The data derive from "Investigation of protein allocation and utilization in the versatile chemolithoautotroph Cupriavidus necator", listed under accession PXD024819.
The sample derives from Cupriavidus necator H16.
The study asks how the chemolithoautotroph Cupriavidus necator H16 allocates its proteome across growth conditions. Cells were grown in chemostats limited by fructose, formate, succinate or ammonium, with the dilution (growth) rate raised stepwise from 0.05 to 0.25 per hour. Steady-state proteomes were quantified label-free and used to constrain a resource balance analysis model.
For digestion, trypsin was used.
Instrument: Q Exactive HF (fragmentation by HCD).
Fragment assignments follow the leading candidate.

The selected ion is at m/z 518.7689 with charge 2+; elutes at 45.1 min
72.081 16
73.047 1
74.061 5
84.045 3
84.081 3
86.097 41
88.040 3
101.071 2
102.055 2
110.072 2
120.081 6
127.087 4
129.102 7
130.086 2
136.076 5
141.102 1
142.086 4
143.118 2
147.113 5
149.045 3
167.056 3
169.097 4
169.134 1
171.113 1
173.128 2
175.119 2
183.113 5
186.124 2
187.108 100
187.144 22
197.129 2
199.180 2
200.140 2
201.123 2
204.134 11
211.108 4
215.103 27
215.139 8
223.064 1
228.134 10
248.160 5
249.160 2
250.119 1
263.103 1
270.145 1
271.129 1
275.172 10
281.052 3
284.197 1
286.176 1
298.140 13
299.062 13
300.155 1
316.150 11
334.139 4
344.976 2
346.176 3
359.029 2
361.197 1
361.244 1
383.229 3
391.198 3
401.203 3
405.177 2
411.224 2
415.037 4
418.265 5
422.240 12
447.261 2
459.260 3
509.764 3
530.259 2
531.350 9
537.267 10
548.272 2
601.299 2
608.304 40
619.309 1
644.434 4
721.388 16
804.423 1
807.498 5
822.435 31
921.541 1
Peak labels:
147.113  y1 +K
204.134  y2 +G
275.172  y3 +A
422.240  y4 +F
537.267  y5 +D
608.304  y6 +A
721.388  y7 +L
361.197  y7^2
822.435  y8 +T
215.103  b2 +DV
316.150  b3 +T
129.102  y1-H2O
130.086  y1-NH3
186.124  y2-H2O
804.423  y8-H2O
298.140  b3-H2O
411.224  b4-H2O
88.040  a1
187.108  a2
509.764  prec-H2O^2
173.128  internal VT-CO
183.113  internal VT-H2O
187.144  internal TL-CO
197.129  internal TL-H2O
201.123  internal VT
215.139  internal TL
263.103  internal DF
286.176  internal TLA
300.155  internal LAD
334.139  internal ADF
401.203  internal TLAD
405.177  internal ADFA
72.081  imm V
74.061  imm T
84.081  imm K-NH3
86.097  imm L/I
120.081  imm F
Suggested sequence: DVTLADFAGK [99%]
Molecular formula: C46H73N11O16
Monoisotopic mass: 1035.5237 Da
Precursor mass error: -0.4 ppm
Intensity explained: 76%
Bonds covered: 8 of 9
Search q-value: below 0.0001
Taxon: Cupriavidus necator
Measured neutral mass: 1035.523 Da
Apparently also in the isolation window: LNYILGITK (2+), giving b2 228.134, y2 248.160, y3 361.244, b3 391.198, y4 418.265, y5 531.350, y6 644.434, y7 807.498, y8 921.541